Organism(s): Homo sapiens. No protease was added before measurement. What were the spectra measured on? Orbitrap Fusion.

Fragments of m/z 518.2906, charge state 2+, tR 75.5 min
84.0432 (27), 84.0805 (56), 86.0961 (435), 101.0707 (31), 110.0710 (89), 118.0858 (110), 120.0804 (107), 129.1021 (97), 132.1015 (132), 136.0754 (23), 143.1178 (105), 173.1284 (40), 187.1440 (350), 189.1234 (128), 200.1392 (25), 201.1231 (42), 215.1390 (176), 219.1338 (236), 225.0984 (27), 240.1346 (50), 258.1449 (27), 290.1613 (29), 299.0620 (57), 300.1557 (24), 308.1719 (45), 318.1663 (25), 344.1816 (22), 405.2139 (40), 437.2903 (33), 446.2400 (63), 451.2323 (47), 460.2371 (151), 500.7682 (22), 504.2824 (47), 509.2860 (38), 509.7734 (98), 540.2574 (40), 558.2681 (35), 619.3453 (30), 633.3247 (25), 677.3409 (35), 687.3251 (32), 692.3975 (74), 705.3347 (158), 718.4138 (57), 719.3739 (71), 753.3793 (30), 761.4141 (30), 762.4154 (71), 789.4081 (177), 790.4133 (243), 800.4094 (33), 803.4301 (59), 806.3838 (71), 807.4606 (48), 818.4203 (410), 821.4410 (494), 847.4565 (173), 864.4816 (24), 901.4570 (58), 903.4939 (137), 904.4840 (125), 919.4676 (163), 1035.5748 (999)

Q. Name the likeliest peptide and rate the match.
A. TLEKFVEGL
P(correct): 99%

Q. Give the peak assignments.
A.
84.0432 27 imm E-H2O
84.0805 56 imm K-NH3
86.0961 435 imm L/I
101.0707 31 ?
110.0710 89 ?
118.0858 110 ?
120.0804 107 imm F
129.1021 97 ?
132.1015 132 y1
136.0754 23 ?
143.1178 105 ?
173.1284 40 ?
187.1440 350 a2
189.1234 128 y2
200.1392 25 ?
201.1231 42 ?
215.1390 176 b2
219.1338 236 ?
225.0984 27 ?
240.1346 50 ?
258.1449 27 ?
290.1613 29 ?
299.0620 57 ?
300.1557 24 y3-H2O
308.1719 45 ?
318.1663 25 y3
344.1816 22 b3
405.2139 40 internal-EKF
437.2903 33 ?
446.2400 63 ?
451.2323 47 ?
460.2371 151 ?
500.7682 22 ?
504.2824 47 internal-EKFV
509.2860 38 parent-H2O^2
509.7734 98 parent-NH3^2
540.2574 40 ?
558.2681 35 ?
619.3453 30 b5
633.3247 25 ?
677.3409 35 ?
687.3251 32 ?
692.3975 74 y6
705.3347 158 ?
718.4138 57 b6
719.3739 71 ?
753.3793 30 ?
761.4141 30 ?
762.4154 71 ?
789.4081 177 ?
790.4133 243 ?
800.4094 33 ?
803.4301 59 y7-H2O
806.3838 71 ?
807.4606 48 ?
818.4203 410 ?
821.4410 494 y7
847.4565 173 b7
864.4816 24 ?
901.4570 58 ?
903.4939 137 ?
904.4840 125 b8
919.4676 163 ?
1035.5748 999 parent